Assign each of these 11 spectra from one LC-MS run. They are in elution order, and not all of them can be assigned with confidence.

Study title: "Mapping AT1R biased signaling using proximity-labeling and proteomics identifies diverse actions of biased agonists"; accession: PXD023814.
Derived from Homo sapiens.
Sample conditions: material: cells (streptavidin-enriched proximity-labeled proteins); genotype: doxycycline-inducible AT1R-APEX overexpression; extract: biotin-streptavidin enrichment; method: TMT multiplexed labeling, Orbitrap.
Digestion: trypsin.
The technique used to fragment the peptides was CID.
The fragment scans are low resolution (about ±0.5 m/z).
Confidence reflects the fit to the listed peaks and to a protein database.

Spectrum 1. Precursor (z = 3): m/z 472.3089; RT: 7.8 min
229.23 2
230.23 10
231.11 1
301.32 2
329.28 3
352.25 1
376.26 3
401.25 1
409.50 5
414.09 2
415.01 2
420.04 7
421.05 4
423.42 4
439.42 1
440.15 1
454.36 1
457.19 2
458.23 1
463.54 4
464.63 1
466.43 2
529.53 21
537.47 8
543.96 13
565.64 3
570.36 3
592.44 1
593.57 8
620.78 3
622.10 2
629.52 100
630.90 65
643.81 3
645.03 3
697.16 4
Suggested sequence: unassigned

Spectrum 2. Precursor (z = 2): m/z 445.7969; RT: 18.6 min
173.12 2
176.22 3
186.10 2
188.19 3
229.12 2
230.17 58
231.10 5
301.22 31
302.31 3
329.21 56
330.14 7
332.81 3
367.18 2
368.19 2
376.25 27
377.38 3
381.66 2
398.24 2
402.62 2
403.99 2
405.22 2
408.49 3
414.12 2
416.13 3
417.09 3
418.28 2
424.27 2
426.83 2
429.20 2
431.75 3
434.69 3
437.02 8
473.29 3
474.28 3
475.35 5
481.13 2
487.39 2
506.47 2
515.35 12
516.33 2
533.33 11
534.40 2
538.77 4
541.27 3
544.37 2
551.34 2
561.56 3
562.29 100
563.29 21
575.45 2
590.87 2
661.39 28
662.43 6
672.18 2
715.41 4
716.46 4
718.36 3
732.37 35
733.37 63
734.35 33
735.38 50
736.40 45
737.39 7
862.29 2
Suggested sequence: no confident match

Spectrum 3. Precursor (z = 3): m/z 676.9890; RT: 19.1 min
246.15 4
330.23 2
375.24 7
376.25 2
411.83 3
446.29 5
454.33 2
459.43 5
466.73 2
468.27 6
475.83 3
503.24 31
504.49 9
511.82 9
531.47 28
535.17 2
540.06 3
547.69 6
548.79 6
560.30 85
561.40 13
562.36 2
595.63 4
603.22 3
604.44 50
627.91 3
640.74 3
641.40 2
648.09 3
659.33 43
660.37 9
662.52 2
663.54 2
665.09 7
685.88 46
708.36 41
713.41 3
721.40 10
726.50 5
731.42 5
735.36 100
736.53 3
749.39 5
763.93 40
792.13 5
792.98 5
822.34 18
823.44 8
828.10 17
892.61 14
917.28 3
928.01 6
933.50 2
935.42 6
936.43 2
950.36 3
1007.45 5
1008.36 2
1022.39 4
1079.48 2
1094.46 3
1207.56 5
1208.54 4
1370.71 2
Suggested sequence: no confident match

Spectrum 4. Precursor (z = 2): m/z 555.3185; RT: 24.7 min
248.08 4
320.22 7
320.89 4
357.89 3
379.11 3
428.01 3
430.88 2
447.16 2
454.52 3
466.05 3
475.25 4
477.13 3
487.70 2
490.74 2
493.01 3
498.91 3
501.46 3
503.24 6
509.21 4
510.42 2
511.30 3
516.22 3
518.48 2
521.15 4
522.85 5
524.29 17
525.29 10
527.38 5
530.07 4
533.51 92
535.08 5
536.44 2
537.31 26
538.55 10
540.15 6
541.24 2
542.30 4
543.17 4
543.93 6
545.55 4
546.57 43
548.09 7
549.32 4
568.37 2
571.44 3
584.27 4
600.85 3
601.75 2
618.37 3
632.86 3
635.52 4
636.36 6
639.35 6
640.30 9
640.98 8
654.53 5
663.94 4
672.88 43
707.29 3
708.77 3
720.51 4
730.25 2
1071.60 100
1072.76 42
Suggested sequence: not identified

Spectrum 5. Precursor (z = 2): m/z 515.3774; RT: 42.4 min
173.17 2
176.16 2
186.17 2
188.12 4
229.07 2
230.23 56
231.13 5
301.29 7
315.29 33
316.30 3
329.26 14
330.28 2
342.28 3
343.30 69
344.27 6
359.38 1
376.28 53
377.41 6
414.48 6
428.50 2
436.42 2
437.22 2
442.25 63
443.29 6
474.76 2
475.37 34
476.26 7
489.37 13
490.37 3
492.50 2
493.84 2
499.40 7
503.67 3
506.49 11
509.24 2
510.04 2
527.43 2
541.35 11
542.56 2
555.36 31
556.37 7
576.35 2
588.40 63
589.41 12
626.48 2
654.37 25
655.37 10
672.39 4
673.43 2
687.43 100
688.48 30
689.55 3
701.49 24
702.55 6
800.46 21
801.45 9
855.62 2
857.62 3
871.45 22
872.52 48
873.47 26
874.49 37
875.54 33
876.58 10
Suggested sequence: unassigned

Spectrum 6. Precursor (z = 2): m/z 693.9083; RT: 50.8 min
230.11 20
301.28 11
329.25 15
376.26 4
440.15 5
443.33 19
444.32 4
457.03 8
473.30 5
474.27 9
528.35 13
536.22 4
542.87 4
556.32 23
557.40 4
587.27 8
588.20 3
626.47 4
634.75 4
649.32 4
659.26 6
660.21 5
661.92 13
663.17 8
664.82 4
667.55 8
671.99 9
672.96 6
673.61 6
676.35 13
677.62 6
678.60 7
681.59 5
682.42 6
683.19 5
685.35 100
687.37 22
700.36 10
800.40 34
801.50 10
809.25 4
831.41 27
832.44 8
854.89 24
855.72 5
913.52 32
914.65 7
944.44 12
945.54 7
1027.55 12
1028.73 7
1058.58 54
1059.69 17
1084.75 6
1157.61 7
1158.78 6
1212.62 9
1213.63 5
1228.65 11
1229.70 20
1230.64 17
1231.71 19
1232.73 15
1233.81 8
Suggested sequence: (+229.16)-VNIMLLNGQR
Probability correct: 0.99
Annotation: 474.27 y4; 587.27 y5; 700.36 y6; 831.41 y7; 944.44 y8; 1058.58 y9; 329.25 b1; 443.33 b2; 556.32 b3; 687.37 b4; 800.40 b5; 913.52 b6; 1027.55 b7; 1212.62 b9; 682.42 y6-18; 301.28 a1; 528.35 a3; 685.35 parent-18^2; 444.32 b2 isotope; 557.40 b3 isotope; 588.20 y5 isotope; 801.50 b5 isotope; 832.44 y7 isotope; 914.65 b6 isotope; 945.54 y8 isotope; 1028.73 b7 isotope; 1059.69 y9 isotope; 1213.63 b9 isotope

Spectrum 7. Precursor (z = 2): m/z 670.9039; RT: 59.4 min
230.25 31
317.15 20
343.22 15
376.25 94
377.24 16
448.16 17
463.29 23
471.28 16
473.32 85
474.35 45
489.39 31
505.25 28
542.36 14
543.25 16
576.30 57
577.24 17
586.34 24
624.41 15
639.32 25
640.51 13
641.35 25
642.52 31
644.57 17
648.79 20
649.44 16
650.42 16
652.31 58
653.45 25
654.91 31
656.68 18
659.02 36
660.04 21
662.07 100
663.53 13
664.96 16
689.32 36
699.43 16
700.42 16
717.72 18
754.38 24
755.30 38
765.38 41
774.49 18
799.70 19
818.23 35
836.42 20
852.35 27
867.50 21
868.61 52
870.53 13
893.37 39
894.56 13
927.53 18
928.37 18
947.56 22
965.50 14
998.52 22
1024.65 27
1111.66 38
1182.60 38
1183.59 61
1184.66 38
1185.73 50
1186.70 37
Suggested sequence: (+229.16)-SMGFLSIK(+229.16)
Probability correct: 0.99
Annotation: 376.25 y1; 489.39 y2; 576.30 y3; 689.32 y4; 836.42 y5; 893.37 y6; 1024.65 y7; 317.15 b1; 448.16 b2; 505.25 b3; 652.31 b4; 765.38 b5; 852.35 b6; 965.50 b7; 471.28 y2-18; 947.56 b7-18; 662.07 parent-18^2; 377.24 y1 isotope; 577.24 y3 isotope; 653.45 b4 isotope; 894.56 y6 isotope

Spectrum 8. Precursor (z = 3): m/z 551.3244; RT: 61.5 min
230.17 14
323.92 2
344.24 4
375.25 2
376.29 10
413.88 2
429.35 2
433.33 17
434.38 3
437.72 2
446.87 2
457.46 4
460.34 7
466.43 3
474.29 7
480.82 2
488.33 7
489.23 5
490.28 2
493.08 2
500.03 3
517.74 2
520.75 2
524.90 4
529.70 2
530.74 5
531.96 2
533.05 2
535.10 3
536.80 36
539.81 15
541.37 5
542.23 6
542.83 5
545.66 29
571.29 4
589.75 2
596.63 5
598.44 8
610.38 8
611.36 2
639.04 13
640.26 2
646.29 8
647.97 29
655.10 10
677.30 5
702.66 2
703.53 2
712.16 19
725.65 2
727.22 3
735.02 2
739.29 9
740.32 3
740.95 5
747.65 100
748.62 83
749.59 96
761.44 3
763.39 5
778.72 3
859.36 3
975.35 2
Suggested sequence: no confident match

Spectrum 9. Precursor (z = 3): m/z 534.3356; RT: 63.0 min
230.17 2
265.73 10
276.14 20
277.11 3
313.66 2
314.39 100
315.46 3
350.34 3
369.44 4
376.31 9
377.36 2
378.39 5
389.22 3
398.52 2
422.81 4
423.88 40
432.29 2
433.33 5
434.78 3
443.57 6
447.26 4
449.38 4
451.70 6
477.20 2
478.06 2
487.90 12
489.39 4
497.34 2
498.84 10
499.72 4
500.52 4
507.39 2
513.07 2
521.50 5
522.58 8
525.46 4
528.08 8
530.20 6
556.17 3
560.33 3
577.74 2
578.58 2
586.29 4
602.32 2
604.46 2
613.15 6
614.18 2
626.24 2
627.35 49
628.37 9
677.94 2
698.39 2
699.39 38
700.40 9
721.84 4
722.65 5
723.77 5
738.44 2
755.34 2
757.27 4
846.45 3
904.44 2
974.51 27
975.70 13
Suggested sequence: (+229.16)-ATLAIFQPPGK(+229.16)
Probability correct: 0.90
Annotation: 376.31 y1; 433.33 y2; 530.20 y3; 265.73 y3^2; 627.35 y4; 314.39 y4^2; 378.39 y5^2; 451.70 y6^2; 586.29 b4; 699.39 b5; 350.34 b5^2; 846.45 b6; 423.88 b6^2; 974.51 b7; 487.90 b7^2; 497.34 b3-18; 377.36 y1 isotope; 628.37 y4 isotope; 700.40 b5 isotope; 975.70 b7 isotope

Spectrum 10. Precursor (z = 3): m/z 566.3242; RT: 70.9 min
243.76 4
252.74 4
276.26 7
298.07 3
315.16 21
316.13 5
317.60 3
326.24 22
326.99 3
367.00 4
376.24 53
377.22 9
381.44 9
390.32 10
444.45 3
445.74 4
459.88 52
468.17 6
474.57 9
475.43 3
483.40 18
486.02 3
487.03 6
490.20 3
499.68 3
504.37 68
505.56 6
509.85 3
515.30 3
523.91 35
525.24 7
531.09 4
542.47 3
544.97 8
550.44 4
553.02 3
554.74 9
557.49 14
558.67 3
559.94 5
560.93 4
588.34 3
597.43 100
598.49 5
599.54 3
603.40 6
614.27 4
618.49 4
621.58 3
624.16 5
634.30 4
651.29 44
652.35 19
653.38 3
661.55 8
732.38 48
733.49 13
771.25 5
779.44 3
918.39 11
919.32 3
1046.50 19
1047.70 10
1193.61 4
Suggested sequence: (+229.16)-LM(+15.99)LEWQFQK(+229.16)
Probability correct: 0.99
Annotation: 376.24 y1; 504.37 y2; 252.74 y2^2; 651.29 y3; 326.24 y3^2; 779.44 y4; 390.32 y4^2; 483.40 y5^2; 490.20 b2; 603.40 b3; 732.38 b4; 918.39 b5; 459.88 b5^2; 1046.50 b6; 523.91 b6^2; 1193.61 b7; 597.43 b7^2; 661.55 b8^2; 634.30 y3-17; 315.16 a1; 377.22 y1 isotope; 505.56 y2 isotope; 652.35 y3 isotope; 733.49 b4 isotope; 919.32 b5 isotope; 1047.70 b6 isotope

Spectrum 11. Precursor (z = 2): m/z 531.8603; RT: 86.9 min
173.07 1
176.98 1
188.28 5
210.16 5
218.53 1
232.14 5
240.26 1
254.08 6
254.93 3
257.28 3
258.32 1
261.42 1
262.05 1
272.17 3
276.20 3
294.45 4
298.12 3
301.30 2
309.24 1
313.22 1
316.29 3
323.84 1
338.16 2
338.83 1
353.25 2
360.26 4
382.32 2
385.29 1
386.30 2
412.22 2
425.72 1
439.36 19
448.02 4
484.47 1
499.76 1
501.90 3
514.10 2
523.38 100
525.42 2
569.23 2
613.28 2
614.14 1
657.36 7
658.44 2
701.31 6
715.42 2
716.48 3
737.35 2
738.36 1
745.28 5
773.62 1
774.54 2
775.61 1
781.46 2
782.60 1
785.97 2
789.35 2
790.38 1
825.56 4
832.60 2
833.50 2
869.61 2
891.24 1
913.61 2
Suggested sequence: unassigned